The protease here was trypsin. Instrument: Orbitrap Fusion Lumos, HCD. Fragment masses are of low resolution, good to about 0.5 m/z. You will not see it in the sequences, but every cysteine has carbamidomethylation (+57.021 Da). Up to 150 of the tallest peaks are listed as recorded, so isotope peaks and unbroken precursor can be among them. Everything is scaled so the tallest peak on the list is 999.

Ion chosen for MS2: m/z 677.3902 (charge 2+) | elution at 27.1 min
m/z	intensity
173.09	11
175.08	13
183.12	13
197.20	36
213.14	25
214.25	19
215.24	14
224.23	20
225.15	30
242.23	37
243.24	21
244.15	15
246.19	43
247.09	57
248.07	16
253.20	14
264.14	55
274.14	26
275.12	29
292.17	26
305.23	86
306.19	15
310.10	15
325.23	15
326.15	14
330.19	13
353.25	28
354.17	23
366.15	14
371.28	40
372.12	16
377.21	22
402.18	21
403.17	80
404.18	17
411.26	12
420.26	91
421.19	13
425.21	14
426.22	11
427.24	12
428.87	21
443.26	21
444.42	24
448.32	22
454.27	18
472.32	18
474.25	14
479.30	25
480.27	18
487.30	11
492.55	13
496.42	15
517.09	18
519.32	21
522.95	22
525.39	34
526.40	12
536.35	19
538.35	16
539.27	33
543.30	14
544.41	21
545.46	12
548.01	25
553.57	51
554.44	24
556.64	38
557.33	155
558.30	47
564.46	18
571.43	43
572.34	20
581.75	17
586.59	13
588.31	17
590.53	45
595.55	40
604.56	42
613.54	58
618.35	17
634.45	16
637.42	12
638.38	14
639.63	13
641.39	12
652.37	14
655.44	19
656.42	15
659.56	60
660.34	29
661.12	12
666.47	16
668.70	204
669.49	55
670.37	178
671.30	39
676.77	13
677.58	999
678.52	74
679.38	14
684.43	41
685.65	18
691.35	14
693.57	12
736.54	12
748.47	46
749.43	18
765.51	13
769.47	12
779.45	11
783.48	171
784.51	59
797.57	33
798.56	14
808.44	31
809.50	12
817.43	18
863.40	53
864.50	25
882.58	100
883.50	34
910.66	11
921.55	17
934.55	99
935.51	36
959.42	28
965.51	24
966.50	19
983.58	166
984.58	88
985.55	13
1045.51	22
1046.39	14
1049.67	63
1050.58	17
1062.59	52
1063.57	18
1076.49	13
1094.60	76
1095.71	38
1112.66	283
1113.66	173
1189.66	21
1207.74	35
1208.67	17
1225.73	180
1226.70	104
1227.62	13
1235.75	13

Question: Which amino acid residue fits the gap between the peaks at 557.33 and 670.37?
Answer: Taking the difference yields 113.04, in agreement with leucine or isoleucine (L/I), residue mass 113.08.

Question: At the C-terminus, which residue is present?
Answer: Lysine, symbol K.

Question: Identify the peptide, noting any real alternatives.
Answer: KLETVILHDGTK - 99%

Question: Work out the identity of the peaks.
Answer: b2-H2O = 224.23; b2-NH3 = 225.15; b2 = 242.23; y3 = 305.23; b3-H2O = 353.25; b3 = 371.28; y4 = 420.26; y4 13C = 421.19; a4 = 444.42; b4-H2O = 454.27; b4 = 472.32; b9++ = 525.39; y5-H2O = 539.27; y5 = 557.33; y5 13C = 558.30; b5 = 571.43; b5 13C = 572.34; y11++ = 613.54; y6-H2O = 652.37; b6-H2O = 666.47; prec-H2O++ = 668.70; y6 = 670.37; y6 13C = 671.30; b6 = 684.43; y7-H2O = 765.51; y7 = 783.48; y7 13C = 784.51; b7 = 797.57; b7 13C = 798.56; y8 = 882.58; y8 13C = 883.50; b8 = 934.55; b8 13C = 935.51; y9 = 983.58; y9 13C = 984.58; b9 = 1049.67; b9 13C = 1050.58; y10-H2O = 1094.60; y10 = 1112.66; y10 13C = 1113.66; b11-H2O = 1189.66; b11 = 1207.74; y11 = 1225.73; y11 13C = 1226.70

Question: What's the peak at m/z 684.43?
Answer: The signal at m/z 684.43 corresponds to b6, namely the first 6 residues (KLETVI), charge 1+.